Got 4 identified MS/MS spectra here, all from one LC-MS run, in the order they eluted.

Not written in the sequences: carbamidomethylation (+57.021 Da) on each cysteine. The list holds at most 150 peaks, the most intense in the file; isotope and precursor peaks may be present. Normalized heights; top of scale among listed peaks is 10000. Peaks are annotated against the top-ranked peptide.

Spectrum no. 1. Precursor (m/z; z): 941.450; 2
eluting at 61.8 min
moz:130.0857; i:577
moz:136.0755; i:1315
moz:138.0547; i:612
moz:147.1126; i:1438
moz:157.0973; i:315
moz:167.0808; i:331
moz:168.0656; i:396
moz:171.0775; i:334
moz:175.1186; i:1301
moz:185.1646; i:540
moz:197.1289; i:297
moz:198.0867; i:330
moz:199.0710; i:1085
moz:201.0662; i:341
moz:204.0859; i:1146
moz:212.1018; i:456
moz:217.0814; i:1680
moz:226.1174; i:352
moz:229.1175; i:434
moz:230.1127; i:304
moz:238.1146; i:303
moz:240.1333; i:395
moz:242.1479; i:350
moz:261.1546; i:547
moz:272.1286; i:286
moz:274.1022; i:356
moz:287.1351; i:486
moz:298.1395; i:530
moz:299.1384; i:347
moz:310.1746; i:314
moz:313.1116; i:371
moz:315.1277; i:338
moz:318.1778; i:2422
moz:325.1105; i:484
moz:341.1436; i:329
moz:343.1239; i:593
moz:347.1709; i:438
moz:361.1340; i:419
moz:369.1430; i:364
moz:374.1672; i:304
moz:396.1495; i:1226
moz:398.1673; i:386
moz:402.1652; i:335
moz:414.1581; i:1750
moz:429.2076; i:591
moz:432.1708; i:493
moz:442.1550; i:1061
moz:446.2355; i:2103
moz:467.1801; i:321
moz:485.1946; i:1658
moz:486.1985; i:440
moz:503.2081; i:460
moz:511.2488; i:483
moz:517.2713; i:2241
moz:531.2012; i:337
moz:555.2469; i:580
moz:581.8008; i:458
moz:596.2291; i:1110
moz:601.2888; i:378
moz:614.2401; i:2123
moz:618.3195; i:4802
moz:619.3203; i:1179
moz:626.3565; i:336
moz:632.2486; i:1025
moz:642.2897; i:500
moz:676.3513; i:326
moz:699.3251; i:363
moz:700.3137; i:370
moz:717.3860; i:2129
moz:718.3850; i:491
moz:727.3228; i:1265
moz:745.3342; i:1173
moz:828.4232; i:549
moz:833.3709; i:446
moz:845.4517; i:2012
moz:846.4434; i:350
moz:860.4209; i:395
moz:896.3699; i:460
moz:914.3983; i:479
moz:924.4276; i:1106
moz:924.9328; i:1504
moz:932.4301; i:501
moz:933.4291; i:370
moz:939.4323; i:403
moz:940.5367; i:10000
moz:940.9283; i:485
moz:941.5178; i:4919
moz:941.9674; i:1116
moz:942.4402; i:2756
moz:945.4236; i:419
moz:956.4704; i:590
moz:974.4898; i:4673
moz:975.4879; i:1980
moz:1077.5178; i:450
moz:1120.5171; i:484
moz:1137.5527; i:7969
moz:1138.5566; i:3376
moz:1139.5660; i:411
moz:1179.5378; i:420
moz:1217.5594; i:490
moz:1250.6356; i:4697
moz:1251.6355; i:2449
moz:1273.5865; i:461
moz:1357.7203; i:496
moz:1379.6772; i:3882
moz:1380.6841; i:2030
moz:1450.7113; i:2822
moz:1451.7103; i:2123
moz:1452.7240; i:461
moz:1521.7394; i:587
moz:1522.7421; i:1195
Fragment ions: [(130.0857, "y1-NH3"), (136.0755, "immonium Y"), (147.1126, "y1"), (199.0710, "b2-H2O"), (212.1018, "int. SAA-H2O"), (217.0814, "b2"), (230.1127, "int. SAA"), (261.1546, "y2"), (274.1022, "b3"), (287.1351, "int. GSAA"), (318.1778, "y3"), (343.1239, "b4-H2O"), (361.1340, "b4"), (414.1581, "b5-H2O"), (429.2076, "y4-NH3"), (432.1708, "b5"), (446.2355, "y4"), (485.1946, "b6-H2O"), (486.1985, "b6-H2O isotope"), (503.2081, "b6"), (517.2713, "y5"), (601.2888, "y6-NH3"), (614.2401, "b7-H2O"), (618.3195, "y6"), (619.3203, "y6 isotope"), (632.2486, "b7"), (717.3860, "y7"), (718.3850, "y7 isotope"), (727.3228, "b8-H2O"), (745.3342, "b8"), (828.4232, "y8-NH3"), (845.4517, "y8"), (932.4301, "parent-H2O++"), (956.4704, "y9-H2O"), (974.4898, "y9"), (975.4879, "y9 isotope"), (1120.5171, "y10-NH3"), (1137.5527, "y10"), (1138.5566, "y10 isotope"), (1139.5660, "y10 2nd isotope"), (1250.6356, "y11"), (1251.6355, "y11 isotope"), (1379.6772, "y12"), (1380.6841, "y12 isotope"), (1450.7113, "y13"), (1451.7103, "y13 isotope"), (1452.7240, "y13 2nd isotope"), (1521.7394, "y14")]
What it could be:
1. TDGSAAELYEQVTAQGNK (99%)
Calculated monoisotopic mass: 1880.8752 Da; Intensity explained: 61%; Cleavages seen: 16 of 17; Protein match: Bifunctional glutamate/proline--tRNA ligase (A0A7M7QFY7); Residues: 753-770; Protein's organism: Nasonia vitripennis; Precursor neutral mass: 1880.885 Da

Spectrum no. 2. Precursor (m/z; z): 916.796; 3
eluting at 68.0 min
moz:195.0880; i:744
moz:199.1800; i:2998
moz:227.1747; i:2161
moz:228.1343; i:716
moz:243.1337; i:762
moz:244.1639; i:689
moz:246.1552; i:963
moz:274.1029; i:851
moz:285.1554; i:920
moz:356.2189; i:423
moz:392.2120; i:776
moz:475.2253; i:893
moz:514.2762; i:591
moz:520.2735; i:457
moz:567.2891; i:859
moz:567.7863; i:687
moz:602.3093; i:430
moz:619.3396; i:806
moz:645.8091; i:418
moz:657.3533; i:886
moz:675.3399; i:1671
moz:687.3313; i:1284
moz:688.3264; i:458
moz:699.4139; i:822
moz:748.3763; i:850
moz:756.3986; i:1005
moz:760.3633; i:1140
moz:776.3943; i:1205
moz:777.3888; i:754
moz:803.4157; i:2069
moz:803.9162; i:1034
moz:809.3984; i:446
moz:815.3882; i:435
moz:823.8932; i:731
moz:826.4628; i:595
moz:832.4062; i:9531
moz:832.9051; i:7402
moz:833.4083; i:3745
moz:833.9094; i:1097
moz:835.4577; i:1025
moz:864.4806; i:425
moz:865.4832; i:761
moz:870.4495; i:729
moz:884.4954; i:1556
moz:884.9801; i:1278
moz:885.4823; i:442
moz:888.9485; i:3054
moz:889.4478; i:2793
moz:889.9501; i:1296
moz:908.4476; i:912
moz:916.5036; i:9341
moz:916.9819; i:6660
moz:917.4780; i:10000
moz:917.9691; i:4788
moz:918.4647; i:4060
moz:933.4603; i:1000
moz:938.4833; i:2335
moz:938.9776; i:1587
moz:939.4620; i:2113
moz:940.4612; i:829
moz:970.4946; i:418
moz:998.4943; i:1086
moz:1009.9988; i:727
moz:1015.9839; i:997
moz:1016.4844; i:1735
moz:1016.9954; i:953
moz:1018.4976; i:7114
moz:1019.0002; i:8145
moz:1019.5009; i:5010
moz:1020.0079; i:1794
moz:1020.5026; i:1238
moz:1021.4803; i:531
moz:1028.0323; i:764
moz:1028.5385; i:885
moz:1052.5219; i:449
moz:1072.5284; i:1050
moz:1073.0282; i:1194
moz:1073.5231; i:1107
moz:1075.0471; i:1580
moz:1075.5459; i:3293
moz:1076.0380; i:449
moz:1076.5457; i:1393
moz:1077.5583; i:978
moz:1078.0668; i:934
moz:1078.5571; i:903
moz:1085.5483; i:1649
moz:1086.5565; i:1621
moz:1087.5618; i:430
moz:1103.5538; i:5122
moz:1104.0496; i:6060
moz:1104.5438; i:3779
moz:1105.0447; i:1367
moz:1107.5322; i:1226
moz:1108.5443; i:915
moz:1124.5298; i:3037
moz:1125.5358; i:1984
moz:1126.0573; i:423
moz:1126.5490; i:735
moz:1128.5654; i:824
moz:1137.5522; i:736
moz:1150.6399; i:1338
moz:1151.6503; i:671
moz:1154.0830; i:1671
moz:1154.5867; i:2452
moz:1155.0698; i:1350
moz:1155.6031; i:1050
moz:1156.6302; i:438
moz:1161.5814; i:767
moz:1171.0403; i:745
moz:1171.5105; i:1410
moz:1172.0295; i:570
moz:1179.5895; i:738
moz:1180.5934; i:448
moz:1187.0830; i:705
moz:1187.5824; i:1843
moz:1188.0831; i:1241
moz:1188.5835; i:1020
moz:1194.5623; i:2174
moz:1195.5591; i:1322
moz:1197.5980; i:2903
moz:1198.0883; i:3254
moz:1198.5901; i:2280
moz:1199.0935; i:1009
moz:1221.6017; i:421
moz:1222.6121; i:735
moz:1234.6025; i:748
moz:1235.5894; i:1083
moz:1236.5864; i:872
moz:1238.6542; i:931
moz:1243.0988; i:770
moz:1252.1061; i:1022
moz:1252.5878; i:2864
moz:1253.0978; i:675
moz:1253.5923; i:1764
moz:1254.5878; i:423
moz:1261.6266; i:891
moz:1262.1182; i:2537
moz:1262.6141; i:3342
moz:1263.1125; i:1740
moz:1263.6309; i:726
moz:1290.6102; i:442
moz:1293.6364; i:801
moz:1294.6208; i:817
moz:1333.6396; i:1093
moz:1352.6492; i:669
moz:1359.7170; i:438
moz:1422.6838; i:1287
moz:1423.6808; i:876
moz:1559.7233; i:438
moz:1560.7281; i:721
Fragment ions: [(246.1552, "y2"), (274.1029, "b3"), (475.2253, "y4"), (675.3399, "y6"), (776.3943, "y7"), (815.3882, "b9"), (1124.5298, "y10"), (1125.5358, "y10 isotope"), (1126.5490, "y10 2nd isotope"), (1252.5878, "y11"), (1253.5923, "y11 isotope"), (1254.5878, "y11 2nd isotope"), (1333.6396, "y12-H2O"), (1422.6838, "y13"), (1423.6808, "y13 isotope")]
What it could be:
1. SDALSGVQGVQGVQAVQGQYTSINDAR (90%)
Calculated monoisotopic mass: 2747.3474 Da; Intensity explained: 8%; Cleavages seen: 9 of 26; Protein match: Protein lingerer (100118888, A0A7M7TD13); Residues: 877-903; Protein's organism: Nasonia vitripennis; Precursor neutral mass: 2747.366 Da

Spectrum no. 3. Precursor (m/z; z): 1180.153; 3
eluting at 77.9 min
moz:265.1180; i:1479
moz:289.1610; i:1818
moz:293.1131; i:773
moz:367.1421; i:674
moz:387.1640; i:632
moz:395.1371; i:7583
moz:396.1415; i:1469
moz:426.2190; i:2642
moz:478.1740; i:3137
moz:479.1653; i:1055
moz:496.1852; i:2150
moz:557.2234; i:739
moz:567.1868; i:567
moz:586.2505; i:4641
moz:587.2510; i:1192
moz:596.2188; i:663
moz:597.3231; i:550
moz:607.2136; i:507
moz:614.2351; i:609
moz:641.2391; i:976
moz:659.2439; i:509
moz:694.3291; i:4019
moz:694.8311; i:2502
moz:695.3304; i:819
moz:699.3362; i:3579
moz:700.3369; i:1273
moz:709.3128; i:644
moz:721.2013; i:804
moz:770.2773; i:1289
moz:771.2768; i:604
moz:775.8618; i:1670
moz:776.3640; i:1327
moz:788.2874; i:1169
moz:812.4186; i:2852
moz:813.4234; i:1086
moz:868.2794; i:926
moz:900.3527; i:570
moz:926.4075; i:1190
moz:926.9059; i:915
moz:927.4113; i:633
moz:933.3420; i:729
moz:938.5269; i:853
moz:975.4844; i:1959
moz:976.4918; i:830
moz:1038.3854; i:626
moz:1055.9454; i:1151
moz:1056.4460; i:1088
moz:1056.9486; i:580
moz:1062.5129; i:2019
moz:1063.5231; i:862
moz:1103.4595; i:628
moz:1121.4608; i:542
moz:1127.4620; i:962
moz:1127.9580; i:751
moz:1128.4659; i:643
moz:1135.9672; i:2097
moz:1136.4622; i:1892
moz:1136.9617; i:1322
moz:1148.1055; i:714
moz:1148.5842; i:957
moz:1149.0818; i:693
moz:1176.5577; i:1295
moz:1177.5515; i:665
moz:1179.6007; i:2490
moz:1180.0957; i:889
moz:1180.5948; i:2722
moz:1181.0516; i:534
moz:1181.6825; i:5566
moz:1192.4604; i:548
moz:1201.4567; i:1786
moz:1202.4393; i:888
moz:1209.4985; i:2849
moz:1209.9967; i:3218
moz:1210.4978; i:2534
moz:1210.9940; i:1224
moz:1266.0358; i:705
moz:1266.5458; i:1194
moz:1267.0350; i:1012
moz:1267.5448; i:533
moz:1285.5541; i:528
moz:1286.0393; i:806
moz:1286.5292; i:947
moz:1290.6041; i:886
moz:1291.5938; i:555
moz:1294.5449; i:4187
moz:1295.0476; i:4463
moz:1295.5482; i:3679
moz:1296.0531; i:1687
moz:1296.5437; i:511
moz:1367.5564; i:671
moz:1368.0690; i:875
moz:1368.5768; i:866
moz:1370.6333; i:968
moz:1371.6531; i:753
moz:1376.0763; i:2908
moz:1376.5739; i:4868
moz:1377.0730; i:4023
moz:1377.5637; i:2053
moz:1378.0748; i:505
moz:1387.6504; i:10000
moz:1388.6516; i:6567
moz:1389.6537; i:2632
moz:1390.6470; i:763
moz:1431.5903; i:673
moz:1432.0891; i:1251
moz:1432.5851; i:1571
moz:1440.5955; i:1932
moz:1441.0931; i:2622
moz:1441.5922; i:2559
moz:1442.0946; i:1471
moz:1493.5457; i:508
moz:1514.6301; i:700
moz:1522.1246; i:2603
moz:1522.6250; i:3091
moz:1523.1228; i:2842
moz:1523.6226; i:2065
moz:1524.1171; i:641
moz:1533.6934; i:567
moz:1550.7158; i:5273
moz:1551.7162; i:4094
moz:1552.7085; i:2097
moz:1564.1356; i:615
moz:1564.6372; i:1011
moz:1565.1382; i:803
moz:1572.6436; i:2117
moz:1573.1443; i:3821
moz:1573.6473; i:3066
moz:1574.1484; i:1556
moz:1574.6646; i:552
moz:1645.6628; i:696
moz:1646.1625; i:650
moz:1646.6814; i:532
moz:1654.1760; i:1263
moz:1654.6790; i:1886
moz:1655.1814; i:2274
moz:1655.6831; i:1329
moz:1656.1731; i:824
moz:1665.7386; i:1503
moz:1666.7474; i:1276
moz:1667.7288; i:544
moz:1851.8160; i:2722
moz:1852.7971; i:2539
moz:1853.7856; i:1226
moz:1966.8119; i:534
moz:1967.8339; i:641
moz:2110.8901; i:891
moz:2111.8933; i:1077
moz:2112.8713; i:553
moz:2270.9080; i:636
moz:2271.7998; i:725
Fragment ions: [(265.1180, "int. YT"), (289.1610, "y2"), (293.1131, "int. YE"), (367.1421, "a3"), (395.1371, "b3"), (396.1415, "b3 isotope"), (426.2190, "y3"), (478.1740, "b4-H2O"), (496.1852, "b4"), (557.2234, "int. YTYE"), (586.2505, "y4"), (587.2510, "y4 isotope"), (641.2391, "b5-H2O"), (659.2439, "b5"), (694.3291, "y11++"), (694.8311, "y11++ isotope"), (695.3304, "y11++ 2nd isotope"), (699.3362, "y5"), (700.3369, "y5 isotope"), (770.2773, "b6-H2O"), (771.2768, "b6-H2O isotope"), (775.8618, "y12++"), (776.3640, "y12++ isotope"), (788.2874, "b6"), (812.4186, "y6"), (813.4234, "y6 isotope"), (926.4075, "y15++"), (926.9059, "y15++ isotope"), (927.4113, "y15++ 2nd isotope"), (933.3420, "b7-H2O"), (975.4844, "y7"), (976.4918, "y7 isotope"), (1055.9454, "y18++"), (1056.4460, "y18++ isotope"), (1056.9486, "y18++ 2nd isotope"), (1062.5129, "y8"), (1063.5231, "y8 isotope"), (1103.4595, "b9-H2O"), (1121.4608, "b9"), (1127.4620, "y19-NH3++"), (1127.9580, "y19-NH3++ isotope"), (1128.4659, "y19-NH3++ 2nd isotope"), (1135.9672, "y19++"), (1136.4622, "y19++ isotope"), (1136.9617, "y19++ 2nd isotope"), (1176.5577, "y9"), (1177.5515, "y9 isotope"), (1209.4985, "y20++"), (1209.9967, "y20++ isotope"), (1210.4978, "y20++ 2nd isotope"), (1210.9940, "y20++ 3rd isotope"), (1266.0358, "y21++"), (1266.5458, "y21++ isotope"), (1285.5541, "y22-H2O++"), (1286.0393, "y22-NH3++"), (1290.6041, "y10"), (1294.5449, "y22++"), (1295.0476, "y22++ isotope"), (1295.5482, "y22++ 2nd isotope"), (1296.0531, "y22++ 3rd isotope"), (1367.5564, "y23-NH3++"), (1368.0690, "y23-NH3++ isotope"), (1368.5768, "y23-NH3++ 2nd isotope"), (1370.6333, "y11-NH3"), (1376.0763, "y23++"), (1376.5739, "y23++ isotope"), (1377.0730, "y23++ 2nd isotope"), (1377.5637, "y23++ 3rd isotope"), (1387.6504, "y11"), (1388.6516, "y11 isotope"), (1389.6537, "y11 2nd isotope"), (1390.6470, "y11 3rd isotope"), (1431.5903, "y24-H2O++"), (1432.0891, "y24-H2O++ isotope"), (1432.5851, "y24-H2O++ 2nd isotope"), (1440.5955, "y24++"), (1441.0931, "y24++ isotope"), (1441.5922, "y24++ 2nd isotope"), (1442.0946, "y24++ 3rd isotope"), (1522.1246, "y25++"), (1522.6250, "y25++ isotope"), (1523.1228, "y25++ 2nd isotope"), (1523.6226, "y25++ 3rd isotope"), (1533.6934, "y12-NH3"), (1550.7158, "y12"), (1551.7162, "y12 isotope"), (1552.7085, "y12 2nd isotope"), (1564.1356, "y26-NH3++"), (1564.6372, "y26-NH3++ isotope"), (1565.1382, "y26-NH3++ 2nd isotope"), (1572.6436, "y26++"), (1573.1443, "y26++ isotope"), (1573.6473, "y26++ 2nd isotope"), (1574.1484, "y26++ 3rd isotope"), (1645.6628, "y27-NH3++"), (1646.1625, "y27-NH3++ isotope"), (1654.1760, "y27++"), (1654.6790, "y27++ isotope"), (1655.1814, "y27++ 2nd isotope"), (1655.6831, "y27++ 3rd isotope"), (1665.7386, "y13"), (1666.7474, "y13 isotope"), (1851.8160, "y15"), (1966.8119, "y16"), (2110.8901, "y18"), (2111.8933, "y18 isotope"), (2270.9080, "y19")]
What it could be:
1. CAYTYEYGLFCGSDGEDYPNNSYLLCHNR (99%)
Calculated monoisotopic mass: 3537.4336 Da; Intensity explained: 83%; Cleavages seen: 24 of 28; Precursor neutral mass: 3537.437 Da

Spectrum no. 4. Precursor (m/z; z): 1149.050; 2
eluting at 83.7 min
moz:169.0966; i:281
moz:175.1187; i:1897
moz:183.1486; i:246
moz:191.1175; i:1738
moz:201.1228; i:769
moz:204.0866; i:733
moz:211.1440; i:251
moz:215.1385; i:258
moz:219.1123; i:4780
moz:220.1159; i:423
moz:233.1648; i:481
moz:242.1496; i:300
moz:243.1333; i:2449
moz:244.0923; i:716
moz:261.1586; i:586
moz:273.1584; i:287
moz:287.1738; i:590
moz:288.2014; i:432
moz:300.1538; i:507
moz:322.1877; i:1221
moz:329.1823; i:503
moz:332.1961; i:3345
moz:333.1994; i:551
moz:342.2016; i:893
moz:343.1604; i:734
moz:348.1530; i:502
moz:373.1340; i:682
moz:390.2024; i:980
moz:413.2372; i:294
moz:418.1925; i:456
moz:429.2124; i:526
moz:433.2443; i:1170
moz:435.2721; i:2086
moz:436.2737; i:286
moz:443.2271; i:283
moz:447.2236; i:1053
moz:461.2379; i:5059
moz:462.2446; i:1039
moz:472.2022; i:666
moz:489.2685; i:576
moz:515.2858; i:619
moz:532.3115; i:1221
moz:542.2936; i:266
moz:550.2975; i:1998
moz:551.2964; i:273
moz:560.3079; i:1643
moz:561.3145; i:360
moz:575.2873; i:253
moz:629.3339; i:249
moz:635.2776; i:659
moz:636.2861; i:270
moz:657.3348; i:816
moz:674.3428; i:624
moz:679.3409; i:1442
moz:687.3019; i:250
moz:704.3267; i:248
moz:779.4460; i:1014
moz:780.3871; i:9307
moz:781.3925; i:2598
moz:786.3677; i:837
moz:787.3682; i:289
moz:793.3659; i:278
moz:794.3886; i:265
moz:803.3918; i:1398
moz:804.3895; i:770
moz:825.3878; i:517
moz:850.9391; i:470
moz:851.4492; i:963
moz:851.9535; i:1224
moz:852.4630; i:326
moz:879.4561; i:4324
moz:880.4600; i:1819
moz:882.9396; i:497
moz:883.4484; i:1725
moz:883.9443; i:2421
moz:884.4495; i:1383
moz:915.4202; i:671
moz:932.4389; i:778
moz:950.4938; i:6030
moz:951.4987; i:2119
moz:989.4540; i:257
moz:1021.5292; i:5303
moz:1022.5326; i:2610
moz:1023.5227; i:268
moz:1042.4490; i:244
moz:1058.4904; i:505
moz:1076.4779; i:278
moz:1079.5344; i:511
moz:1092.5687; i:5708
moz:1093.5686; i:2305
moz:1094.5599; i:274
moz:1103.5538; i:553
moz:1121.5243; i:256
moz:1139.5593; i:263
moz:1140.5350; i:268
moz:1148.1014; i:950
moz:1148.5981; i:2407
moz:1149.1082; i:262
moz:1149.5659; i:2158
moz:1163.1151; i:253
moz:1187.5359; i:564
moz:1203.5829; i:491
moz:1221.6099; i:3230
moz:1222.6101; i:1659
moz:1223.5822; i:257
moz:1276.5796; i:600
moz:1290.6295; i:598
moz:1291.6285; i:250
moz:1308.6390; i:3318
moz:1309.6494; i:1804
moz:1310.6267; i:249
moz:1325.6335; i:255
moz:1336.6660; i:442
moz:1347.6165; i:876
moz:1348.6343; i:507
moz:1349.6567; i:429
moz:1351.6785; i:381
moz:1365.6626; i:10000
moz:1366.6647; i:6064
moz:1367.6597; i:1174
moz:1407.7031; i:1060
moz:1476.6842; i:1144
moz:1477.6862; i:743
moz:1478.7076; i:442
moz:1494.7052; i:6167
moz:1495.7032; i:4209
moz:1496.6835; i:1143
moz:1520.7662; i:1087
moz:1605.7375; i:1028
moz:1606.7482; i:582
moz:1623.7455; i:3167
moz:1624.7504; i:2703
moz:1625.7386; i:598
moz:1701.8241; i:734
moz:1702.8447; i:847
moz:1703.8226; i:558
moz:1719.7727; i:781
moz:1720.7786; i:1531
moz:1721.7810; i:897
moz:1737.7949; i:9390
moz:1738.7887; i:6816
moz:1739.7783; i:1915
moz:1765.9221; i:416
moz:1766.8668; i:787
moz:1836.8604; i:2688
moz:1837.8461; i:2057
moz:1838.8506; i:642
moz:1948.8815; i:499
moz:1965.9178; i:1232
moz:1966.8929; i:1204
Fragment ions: [(175.1187, "y1"), (191.1175, "a2"), (201.1228, "int. VT"), (215.1385, "int. IE-CO"), (219.1123, "b2"), (220.1159, "b2 isotope"), (233.1648, "int. FI-CO"), (242.1496, "int. AAV"), (243.1333, "int. IE"), (244.0923, "int. NE"), (261.1586, "int. FI"), (322.1877, "y2"), (332.1961, "b3"), (333.1994, "b3 isotope"), (342.2016, "int. IEV"), (343.1604, "int. EVN"), (373.1340, "int. NEE"), (390.2024, "int. FIE"), (433.2443, "a4"), (435.2721, "y3"), (436.2737, "y3 isotope"), (443.2271, "b4-H2O"), (461.2379, "b4"), (462.2446, "b4 isotope"), (472.2022, "int. EVNE"), (489.2685, "int. FIEV"), (532.3115, "a5"), (542.2936, "b5-H2O"), (550.2975, "y4"), (551.2964, "y4 isotope"), (560.3079, "b5"), (561.3145, "b5 isotope"), (679.3409, "y5"), (780.3871, "y6"), (781.3925, "y6 isotope"), (786.3677, "b7-NH3"), (787.3682, "b7-NH3 isotope"), (803.3918, "b7"), (804.3895, "b7 isotope"), (879.4561, "y7"), (880.4600, "y7 isotope"), (932.4389, "b8"), (950.4938, "y8"), (951.4987, "y8 isotope"), (989.4540, "b9"), (1021.5292, "y9"), (1022.5326, "y9 isotope"), (1092.5687, "y10"), (1093.5686, "y10 isotope"), (1140.5350, "parent-NH3++"), (1221.6099, "y11"), (1222.6101, "y11 isotope"), (1290.6295, "y12-H2O"), (1291.6285, "y12-H2O isotope"), (1308.6390, "y12"), (1309.6494, "y12 isotope"), (1347.6165, "b13"), (1365.6626, "y13"), (1366.6647, "y13 isotope"), (1367.6597, "y13 2nd isotope"), (1476.6842, "y14-H2O"), (1477.6862, "y14-H2O isotope"), (1494.7052, "y14"), (1495.7032, "y14 isotope"), (1605.7375, "y15-H2O"), (1606.7482, "y15-H2O isotope"), (1623.7455, "y15"), (1624.7504, "y15 isotope"), (1719.7727, "y16-H2O"), (1720.7786, "y16-NH3"), (1721.7810, "y16-NH3 isotope"), (1737.7949, "y16"), (1738.7887, "y16 isotope"), (1739.7783, "y16 2nd isotope"), (1836.8604, "y17"), (1948.8815, "y18-NH3"), (1965.9178, "y18")]
What it could be:
1. AFIEVNEEGSEAAAVTEDIFR (99%)
Calculated monoisotopic mass: 2296.0859 Da; Intensity explained: 77%; Cleavages seen: 19 of 20; Protein match: Serpin domain-containing protein (A0A7M7QN64); Residues: 339-359; Protein's organism: Nasonia vitripennis; Precursor neutral mass: 2296.085 Da

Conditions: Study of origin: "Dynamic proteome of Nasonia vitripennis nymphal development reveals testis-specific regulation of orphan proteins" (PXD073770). organism=Nasonia vitripennis. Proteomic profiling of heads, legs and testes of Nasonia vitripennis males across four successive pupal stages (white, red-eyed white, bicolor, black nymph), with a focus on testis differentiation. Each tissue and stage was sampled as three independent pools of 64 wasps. Protease: trypsin. Analysis was carried out on Q Exactive HF.